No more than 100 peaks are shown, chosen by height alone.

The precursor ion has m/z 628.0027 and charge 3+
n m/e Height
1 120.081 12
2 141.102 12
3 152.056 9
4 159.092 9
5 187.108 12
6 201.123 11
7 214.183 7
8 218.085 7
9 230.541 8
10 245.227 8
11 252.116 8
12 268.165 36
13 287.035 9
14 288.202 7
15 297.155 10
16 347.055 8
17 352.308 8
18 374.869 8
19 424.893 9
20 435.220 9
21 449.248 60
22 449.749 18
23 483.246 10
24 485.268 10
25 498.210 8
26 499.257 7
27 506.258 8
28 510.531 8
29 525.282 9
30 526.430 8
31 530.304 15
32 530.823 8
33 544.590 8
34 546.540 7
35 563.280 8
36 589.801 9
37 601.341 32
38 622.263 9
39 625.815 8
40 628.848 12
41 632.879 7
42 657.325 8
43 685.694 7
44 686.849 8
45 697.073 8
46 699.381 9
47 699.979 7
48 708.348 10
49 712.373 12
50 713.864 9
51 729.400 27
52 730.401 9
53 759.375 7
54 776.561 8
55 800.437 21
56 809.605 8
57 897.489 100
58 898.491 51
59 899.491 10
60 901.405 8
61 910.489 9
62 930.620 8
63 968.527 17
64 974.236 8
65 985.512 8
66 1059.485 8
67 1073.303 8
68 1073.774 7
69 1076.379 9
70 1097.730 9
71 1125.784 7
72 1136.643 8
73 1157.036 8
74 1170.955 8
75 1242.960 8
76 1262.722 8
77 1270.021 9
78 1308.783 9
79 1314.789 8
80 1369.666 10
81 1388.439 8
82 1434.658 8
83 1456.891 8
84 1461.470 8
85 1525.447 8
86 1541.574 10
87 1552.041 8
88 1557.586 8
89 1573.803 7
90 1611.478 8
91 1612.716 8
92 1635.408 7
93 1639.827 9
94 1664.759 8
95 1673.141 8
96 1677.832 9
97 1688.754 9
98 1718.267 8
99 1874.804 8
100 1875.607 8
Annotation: 288.202 -> y2 +LR, 530.304 -> y4 +QN, 601.341 -> y5 +A, 729.400 -> y6 +Q, 800.437 -> y7 +A, 897.489 -> y8 +P, 449.248 -> y8^2+, 968.527 -> y9 +A, 713.864 -> y13^2+, 187.108 -> b2 +VS, 699.381 -> b7, 985.512 -> b10 +SQA, 712.373 -> y6-NH3, 268.165 -> b3-H2O, 297.155 -> internal QAP, 159.092 -> Imm-W, 449.749 -> y8^2+ iso1, 730.401 -> y6 iso1, 898.491 -> y8 iso1, 899.491 -> y8 iso2
Proposed peptides:
- VSVIGWGSQAPAQAQNLR	0.99
Mods: none
Mass error: +0.3 ppm
Source protein: Acetohydroxy-acid reductoisomerase (CHLRE_10g434750v5, A8IAT4)
Species: Chlamydomonas reinhardtii
Residues the ladder does not order: V1-S2, V3-G5, W6-G7, S8-Q9, Q15-N16, L17-R18

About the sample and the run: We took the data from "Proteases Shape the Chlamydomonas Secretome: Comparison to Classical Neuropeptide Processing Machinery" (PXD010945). Organism(s): Chlamydomonas reinhardtii. Conditions of this sample: material: soluble secretome of mating gametes; extract: SDS-PAGE gel slice, tryptic digest. The enzyme used for digestion was trypsin. MS used: Orbitrap Fusion.